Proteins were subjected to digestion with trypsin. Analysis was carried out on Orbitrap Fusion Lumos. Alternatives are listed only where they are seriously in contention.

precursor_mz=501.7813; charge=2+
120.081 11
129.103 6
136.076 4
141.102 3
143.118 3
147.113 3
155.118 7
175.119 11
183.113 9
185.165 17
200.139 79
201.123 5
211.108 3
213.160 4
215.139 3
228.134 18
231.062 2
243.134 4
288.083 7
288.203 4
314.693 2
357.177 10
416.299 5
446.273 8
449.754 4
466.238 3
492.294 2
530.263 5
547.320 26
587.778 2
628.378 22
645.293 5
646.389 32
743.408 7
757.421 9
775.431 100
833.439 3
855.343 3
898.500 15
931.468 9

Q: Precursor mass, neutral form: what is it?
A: Using (m/z − 1.00728) × 2, the mass is 1001.548 Da.

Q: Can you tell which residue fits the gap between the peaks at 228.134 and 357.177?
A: A gap of 129.043 fits glutamate (E), residue mass 129.043.

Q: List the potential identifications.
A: NIEVTSAIR (confidence 99%)

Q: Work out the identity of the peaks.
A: 175.119 y1 +R, 288.203 y2 +I, 446.273 y4 +SA, 547.320 y5 +T, 646.389 y6 +V, 775.431 y7 +E, 228.134 b2 +NI, 357.177 b3 +E, 628.378 y6-18, 314.693 y6-18(2+), 757.421 y7-18, 211.108 b2-17, 200.139 a2, 183.113 int(VT-18), 201.123 int(VT), 215.139 int(IE-28), 243.134 int(IE)

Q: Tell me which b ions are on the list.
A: b2 and b3.

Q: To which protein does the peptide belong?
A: Sigma-54 modulation protein, putative (VC_0706, Q9KU23), residues 9 to 17.

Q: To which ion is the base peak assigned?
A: The m/z 775.431 peak is y7, meaning the last 7 residues (EVTSAIR), charge 1+.

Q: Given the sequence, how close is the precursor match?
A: The deviation from the calculated m/z of 501.7826 is -2.5 ppm.